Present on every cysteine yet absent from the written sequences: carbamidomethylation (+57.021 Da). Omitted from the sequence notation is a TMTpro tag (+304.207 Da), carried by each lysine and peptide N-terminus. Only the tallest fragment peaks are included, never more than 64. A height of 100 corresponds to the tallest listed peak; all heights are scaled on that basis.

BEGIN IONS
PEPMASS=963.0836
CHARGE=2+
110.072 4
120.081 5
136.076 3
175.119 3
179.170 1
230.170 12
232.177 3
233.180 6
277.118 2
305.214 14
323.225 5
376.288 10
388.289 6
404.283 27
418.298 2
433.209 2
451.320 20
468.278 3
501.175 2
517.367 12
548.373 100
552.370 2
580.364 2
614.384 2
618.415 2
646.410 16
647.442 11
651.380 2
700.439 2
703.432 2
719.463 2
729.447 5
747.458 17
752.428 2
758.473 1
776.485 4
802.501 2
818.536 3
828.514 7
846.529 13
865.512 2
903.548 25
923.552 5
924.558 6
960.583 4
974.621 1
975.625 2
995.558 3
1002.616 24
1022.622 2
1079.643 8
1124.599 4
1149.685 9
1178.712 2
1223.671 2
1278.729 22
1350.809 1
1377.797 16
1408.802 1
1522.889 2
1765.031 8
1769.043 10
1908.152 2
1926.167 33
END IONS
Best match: VLETVGVFEVPK [99%]
Intensity explained: 73%; Bond coverage: 11 of 11; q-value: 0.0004; Order not shown by the fragments: none
Identified fragments: [(548.373, "y2"), (404.283, "b1"), (903.548, "b6"), (1002.616, "b7"), (1278.729, "b9"), (451.320, "y1"), (747.458, "b4"), (1377.797, "b10"), (646.410, "b3"), (305.214, "cleaved tag"), (846.529, "b5"), (517.367, "b2"), (647.442, "y3"), (376.288, "a1"), (1149.685, "b8"), (1079.643, "y7"), (828.514, "b5-H2O"), (120.081, "imm. F"), (729.447, "b4-H2O"), (923.552, "y5"), (776.485, "y4"), (818.536, "a5"), (277.118, "int(FE)"), (618.415, "a3"), (1178.712, "y8"), (719.463, "a4"), (433.209, "int(GVFE)"), (1022.622, "y6"), (758.473, "y4-H2O"), (974.621, "a7"), (1408.802, "y10")]

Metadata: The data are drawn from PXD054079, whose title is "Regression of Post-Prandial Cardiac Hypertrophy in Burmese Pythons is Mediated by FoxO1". The sample derives from Python bivittatus. The sample: material: heart ventricle tissue; mixed: pooled feeding timepoints (TMT multiplex). Enzymatic digestion was performed using trypsin. Mass spectrometer: Q Exactive HF-X. Where isotope peaks gave a fragment's charge, it was converted to its singly charged m/z.